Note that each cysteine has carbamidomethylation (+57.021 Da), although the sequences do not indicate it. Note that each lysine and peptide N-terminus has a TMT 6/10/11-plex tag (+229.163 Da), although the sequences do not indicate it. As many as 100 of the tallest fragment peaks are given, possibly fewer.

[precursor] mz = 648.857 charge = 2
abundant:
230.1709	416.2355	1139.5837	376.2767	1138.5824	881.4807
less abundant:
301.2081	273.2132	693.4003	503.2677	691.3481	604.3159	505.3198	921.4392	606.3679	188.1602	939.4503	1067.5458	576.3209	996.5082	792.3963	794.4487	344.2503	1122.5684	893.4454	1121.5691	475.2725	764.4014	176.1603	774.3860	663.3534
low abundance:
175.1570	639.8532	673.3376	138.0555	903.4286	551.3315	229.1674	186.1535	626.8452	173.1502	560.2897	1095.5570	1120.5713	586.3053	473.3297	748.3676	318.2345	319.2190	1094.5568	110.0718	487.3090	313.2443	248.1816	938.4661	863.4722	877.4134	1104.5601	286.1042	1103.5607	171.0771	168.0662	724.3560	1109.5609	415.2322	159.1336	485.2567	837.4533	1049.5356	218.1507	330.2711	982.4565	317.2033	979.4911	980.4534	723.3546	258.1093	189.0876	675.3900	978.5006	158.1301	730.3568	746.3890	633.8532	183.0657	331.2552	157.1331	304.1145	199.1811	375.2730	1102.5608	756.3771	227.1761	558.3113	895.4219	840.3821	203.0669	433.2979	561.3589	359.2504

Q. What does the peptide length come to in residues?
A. 8 residues long.

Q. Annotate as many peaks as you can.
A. {"int. ST-H2O": 171.0771, "int. ST": 189.0876, "int. N(+0.98)S": 203.0669, "whole tag": 230.1709, "a1+": 273.2132, "int. N(+0.98)ST-H2O": 286.1042, "b1+": 301.2081, "int. N(+0.98)ST": 304.1145, "y1-NH3+": 359.2504, "y1+": 376.2767, "b2+": 416.2355, "a3+": 475.2725, "b3-H2O+": 485.2567, "y2-H2O+": 487.3090, "b3+": 503.2677, "y2+": 505.3198, "a4+": 576.3209, "b4-H2O+": 586.3053, "b4+": 604.3159, "y3+": 606.3679, "p-H2O++": 639.8532, "a5+": 663.3534, "b5-H2O+": 673.3376, "y4-H2O+": 675.3900, "b5+": 691.3481, "y4+": 693.4003, "a6+": 764.4014, "b6-H2O+": 774.3860, "b6+": 792.3963, "y5+": 794.4487, "y6-H2O+": 863.4722, "y6+": 881.4807, "a7+": 893.4454, "b7-H2O+": 903.4286, "b7+": 921.4392, "y7-H2O+": 978.5006, "y7-H2O+ isotope": 979.4911, "y7+": 996.5082}

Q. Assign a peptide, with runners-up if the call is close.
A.
1. AN(+0.98)STSTEK	0.99

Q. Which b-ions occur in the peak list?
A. b1, b2, b3, b4, b5, b6 and b7.

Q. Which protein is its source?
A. Cell surface glycoprotein MUC18 (Mcam, Q8R2Y2), residues 545 to 552.